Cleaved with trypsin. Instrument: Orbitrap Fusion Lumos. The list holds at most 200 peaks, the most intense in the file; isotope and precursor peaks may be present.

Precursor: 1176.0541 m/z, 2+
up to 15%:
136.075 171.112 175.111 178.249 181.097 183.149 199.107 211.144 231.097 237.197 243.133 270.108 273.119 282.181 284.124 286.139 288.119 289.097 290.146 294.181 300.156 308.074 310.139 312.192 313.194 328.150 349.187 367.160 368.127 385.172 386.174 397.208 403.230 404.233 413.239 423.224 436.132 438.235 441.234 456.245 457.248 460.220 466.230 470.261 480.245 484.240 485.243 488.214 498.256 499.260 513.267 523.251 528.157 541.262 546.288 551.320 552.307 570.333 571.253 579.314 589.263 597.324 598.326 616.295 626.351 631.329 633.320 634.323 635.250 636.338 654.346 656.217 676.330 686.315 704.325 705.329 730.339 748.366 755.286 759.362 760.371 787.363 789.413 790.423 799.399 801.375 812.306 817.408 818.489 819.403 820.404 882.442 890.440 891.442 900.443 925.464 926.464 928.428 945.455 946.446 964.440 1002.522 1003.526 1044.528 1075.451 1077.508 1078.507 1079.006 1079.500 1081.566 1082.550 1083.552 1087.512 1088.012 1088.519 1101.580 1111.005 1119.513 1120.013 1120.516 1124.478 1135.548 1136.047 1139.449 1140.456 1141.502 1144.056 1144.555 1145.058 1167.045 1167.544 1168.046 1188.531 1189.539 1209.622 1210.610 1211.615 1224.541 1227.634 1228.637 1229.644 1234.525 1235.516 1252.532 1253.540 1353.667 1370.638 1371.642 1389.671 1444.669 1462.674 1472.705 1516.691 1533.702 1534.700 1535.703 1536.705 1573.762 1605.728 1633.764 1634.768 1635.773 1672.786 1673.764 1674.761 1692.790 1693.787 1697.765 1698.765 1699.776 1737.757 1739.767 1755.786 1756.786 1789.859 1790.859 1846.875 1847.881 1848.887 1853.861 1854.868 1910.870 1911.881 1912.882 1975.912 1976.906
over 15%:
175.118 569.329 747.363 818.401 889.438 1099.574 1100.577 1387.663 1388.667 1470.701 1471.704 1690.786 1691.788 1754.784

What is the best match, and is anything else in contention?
{"LPTEGVGYM[Oxidation]C[Carbamidomethyl]QPLAANSE[Methyl]IDR": 0.90}

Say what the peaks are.
136.075 is imm. Y, 171.112 is internal PT-28, 175.118 is y1, 181.097 is internal PT-18, 183.149 is a2, 199.107 is internal PT, 211.144 is b2, 231.097 is internal TE, 270.108 is internal TEG-18, 273.119 is y2-17, 282.181 is internal PLA, 286.139 is internal EGV, 288.119 is internal TEG, 289.097 is internal C[Carbamidomethyl]Q, 290.146 is y2, 294.181 is b3-18, 308.074 is internal M[Oxidation]C[Carbamidomethyl], 310.139 is internal PTE-18, 312.192 is b3, 313.194 is b3 iso1, 328.150 is internal PTE, 368.127 is internal GYM[Oxidation], 385.172 is internal PTEG, 386.174 is internal PTEG iso1, 403.230 is y3, 404.233 is y3 iso1, 413.239 is a4, 423.224 is b4-18, 436.132 is internal M[Oxidation]C[Carbamidomethyl]Q, 441.234 is b4, 470.261 is a5, 480.245 is b5-18, 484.240 is internal PTEGV, 485.243 is internal PTEGV iso1, 498.256 is b5, 499.260 is b5 iso1, 528.157 is internal GYM[Oxidation]C[Carbamidomethyl], 541.262 is internal PTEGVG, 546.288 is y4, 569.329 is a6, 570.333 is a6 iso1, 579.314 is b6-18, 597.324 is b6, 598.326 is b6 iso1, 616.295 is y5-17, 626.351 is a7, 633.320 is y5, 634.323 is y5 iso1, 636.338 is b7-18, 654.346 is b7, 730.339 is y6-17, 747.363 is y6, 748.366 is y6 iso1, 789.413 is a8, 790.423 is a8 iso1, 799.399 is b8-18, 801.375 is y7-17, 817.408 is b8, 818.401 is y7, 819.403 is y7 iso1, 820.404 is y7 iso2, 889.438 is y8, 890.440 is y8 iso1, 891.442 is y8 iso2, 900.443 is b9-64, 964.440 is b9, 1002.522 is y9, 1003.526 is y9 iso1, 1081.566 is y10-18, 1082.550 is y10-17, 1083.552 is y10-17 iso1, 1087.512 is y20-64^2+, 1088.012 is y20-64^2+ iso1, 1088.519 is y20-64^2+ iso2, 1099.574 is y10, 1100.577 is y10 iso1, 1101.580 is y10 iso2, 1111.005 is y20-17^2+, 1119.513 is y20^2+, 1120.013 is y20^2+ iso1, 1120.516 is y20^2+ iso2, 1124.478 is b10, 1144.056 is parent-64^2+, 1144.555 is parent-64^2+ iso1, 1145.058 is parent-64^2+ iso2, 1167.045 is parent-18^2+, 1167.544 is parent-18^2+ iso1, 1168.046 is parent-18^2+ iso2, 1188.531 is b11-64, 1189.539 is b11-64 iso1, 1209.622 is y11-18, 1210.610 is y11-17, 1211.615 is y11-17 iso1, 1224.541 is a11, 1227.634 is y11, 1228.637 is y11 iso1, 1229.644 is y11 iso2, 1234.525 is b11-18, 1252.532 is b11, 1253.540 is b11 iso1, 1370.638 is y12-17, 1371.642 is y12-17 iso1, 1387.663 is y12, 1388.667 is y12 iso1, 1389.671 is y12 iso2, 1444.669 is b13-18, 1462.674 is b13, 1470.701 is y13-64, 1471.704 is y13-64 iso1, 1472.705 is y13-64 iso2, 1516.691 is b14-17, 1533.702 is b14, 1534.700 is y13, 1535.703 is y13 iso1, 1536.705 is y13 iso2, 1633.764 is y14-64, 1634.768 is y14-64 iso1, 1635.773 is y14-64 iso2, 1690.786 is y15-64, 1691.788 is y15-64 iso1, 1692.790 is y15-64 iso2, 1693.787 is y15-64 iso3, 1697.765 is y14, 1698.765 is y14 iso1, 1699.776 is y14 iso2, 1737.757 is y15-17, 1754.784 is y15, 1755.786 is y15 iso1, 1756.786 is y15 iso2, 1789.859 is y16-64, 1790.859 is y16-64 iso1, 1846.875 is y17-64, 1847.881 is y17-64 iso1, 1848.887 is y17-64 iso2, 1853.861 is y16, 1854.868 is y16 iso1, 1910.870 is y17, 1911.881 is y17 iso1, 1912.882 is y17 iso2, 1975.912 is y18-64, 1976.906 is y18-64 iso1

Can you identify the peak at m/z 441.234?
m/z 441.234 represents b4, namely the first 4 residues (LPTE), charge 1+.

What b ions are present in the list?
b2, b3, b4, b5, b6, b7, b8, b9, b10, b11, b13 and b14.

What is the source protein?
Exo-alpha-sialidase (PIOMA14_I_1239, A0A0S3UJS5), residues 308 to 328; it is shared, with other genes numbering 9.